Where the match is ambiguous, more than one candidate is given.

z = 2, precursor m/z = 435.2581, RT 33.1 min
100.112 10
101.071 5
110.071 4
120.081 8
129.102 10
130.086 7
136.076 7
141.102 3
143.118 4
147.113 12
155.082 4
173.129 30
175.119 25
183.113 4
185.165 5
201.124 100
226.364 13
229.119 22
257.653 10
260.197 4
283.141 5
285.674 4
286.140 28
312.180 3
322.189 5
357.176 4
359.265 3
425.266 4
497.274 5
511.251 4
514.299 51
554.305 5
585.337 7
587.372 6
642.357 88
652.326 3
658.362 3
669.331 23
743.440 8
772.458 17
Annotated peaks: y(1) +K 147.113, y(2) +L 260.197, y(3) +V 359.265, y(5) +LD 587.372, y(7) +GQ 772.458, b(2) +PG 155.082, b(3) +Q 283.141, b(5) +LD 511.251, y(1)-H2O 129.102, y(1)-NH3 130.086, imm. Q 101.071
Best candidate: PGQLDVLK
Confidence in the match: probable
Mods: none; Theoretical neutral mass: 868.5018 Da; Bonds covered: 6 of 7; Neutral mass: 868.502 Da; Order not fixed by the main ion series: L4-D5

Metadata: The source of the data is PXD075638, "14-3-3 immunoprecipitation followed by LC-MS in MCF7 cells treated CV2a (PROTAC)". The sample was sourced from Homo sapiens. Experimental condition: strain: MCF7; material: cells; extract: pan-14-3-3 immunoprecipitation. Proteolysis was carried out with trypsin. Instrument = Orbitrap Exploris 480; fragmentation = HCD.